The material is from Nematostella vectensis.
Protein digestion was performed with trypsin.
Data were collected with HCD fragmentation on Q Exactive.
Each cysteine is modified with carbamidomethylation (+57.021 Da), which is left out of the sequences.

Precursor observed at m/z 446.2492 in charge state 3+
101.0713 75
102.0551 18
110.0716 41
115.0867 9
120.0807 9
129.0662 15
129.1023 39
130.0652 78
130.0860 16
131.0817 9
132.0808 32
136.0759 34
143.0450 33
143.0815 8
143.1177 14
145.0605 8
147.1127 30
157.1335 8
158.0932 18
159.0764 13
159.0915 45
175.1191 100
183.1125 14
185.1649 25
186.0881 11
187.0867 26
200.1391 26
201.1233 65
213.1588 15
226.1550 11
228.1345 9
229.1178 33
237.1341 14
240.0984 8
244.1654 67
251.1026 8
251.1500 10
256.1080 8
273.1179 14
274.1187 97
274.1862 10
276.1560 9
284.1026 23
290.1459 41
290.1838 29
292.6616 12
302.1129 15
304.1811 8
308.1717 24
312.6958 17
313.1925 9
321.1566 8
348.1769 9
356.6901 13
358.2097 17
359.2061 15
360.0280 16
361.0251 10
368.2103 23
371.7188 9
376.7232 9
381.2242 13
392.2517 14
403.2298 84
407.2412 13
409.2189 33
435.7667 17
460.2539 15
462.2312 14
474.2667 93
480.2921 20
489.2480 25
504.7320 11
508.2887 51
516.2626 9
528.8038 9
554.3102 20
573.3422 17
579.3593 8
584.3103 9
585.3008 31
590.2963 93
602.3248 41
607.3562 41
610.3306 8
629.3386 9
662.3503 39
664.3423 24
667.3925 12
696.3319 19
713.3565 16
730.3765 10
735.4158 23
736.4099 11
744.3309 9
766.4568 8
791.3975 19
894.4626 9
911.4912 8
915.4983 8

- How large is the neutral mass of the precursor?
  The value is 1335.726 Da, the product of (m/z − 1.00728) and 3.

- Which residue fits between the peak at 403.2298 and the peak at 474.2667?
  For a gap of 71.0369, the match is alanine (A), with residue mass 71.0371.

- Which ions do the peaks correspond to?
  {"y1": 175.1191, "y2": 290.1459, "y3": 403.2298, "y4": 474.2667, "y5": 602.3248, "b2": 159.0764, "b4": 409.2189, "b5": 508.2887, "b6": 607.3562, "b6^2": 304.1811, "b7": 735.4158, "b7^2": 368.2103, "y1-17": 158.0932, "y2-17": 273.1179, "y5-18": 584.3103, "y5-17": 585.3008, "y5-18^2": 292.6616, "y6-17": 713.3565, "y6-18^2": 356.6901, "y8-17": 911.4912, "b7-18^2": 359.2061, "a2": 131.0817, "a3": 244.1654, "a4": 381.2242, "a5": 480.2921, "a6": 579.3593, "GLH internal": 308.1717, "GLHV internal": 407.2412, "Q immonium": 101.0713, "H immonium": 110.0716}

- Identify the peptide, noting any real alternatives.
  TGLHVVQQALDR (secure)

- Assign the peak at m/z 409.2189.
  The m/z 409.2189 peak is b4, meaning the first 4 residues (TGLH), charge 1+.

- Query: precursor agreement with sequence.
  Taking 446.2492 as the calculated m/z, the error equals -0.1 ppm.